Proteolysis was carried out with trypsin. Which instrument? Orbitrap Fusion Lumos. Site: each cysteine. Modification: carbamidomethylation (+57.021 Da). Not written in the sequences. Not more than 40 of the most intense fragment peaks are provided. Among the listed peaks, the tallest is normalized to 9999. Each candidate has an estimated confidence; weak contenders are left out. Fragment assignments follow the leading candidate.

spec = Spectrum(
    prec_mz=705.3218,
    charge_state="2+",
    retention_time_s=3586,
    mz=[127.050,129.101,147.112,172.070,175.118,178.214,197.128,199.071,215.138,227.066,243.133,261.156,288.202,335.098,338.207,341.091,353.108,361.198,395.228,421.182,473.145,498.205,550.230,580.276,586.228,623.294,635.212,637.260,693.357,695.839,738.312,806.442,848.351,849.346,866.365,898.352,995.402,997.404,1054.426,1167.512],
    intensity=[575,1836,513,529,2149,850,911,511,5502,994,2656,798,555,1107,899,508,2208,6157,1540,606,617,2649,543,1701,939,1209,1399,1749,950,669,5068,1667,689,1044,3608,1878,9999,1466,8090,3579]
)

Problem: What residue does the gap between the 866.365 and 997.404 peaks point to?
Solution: Taking the difference yields 131.039, in agreement with methionine (M), residue mass 131.040.

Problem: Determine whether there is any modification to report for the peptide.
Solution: None to report.

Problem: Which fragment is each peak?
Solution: {"1054.426": "y9+", "215.138": "a2+", "738.312": "y6+", "866.365": "y7+", "1167.512": "y10+", "243.133": "b2+", "175.118": "y1+", "637.260": "y5+", "395.228": "b4-H2O+", "997.404": "y8+", "849.346": "y7-NH3+", "338.207": "b3-H2O+", "848.351": "y7-H2O+", "421.182": "y3+", "550.230": "y4+"}

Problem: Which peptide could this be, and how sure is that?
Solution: EILGMQTSEMDR
Confidence: secure, 99%

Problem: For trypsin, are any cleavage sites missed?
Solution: None.

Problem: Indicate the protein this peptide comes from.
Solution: Sickle tail protein homolog (KIAA1217, Q5T5P2), residues 77 to 88.

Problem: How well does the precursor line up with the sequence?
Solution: The m/z calculates to 705.3236, so the error is -2.6 ppm.

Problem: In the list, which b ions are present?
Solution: b2.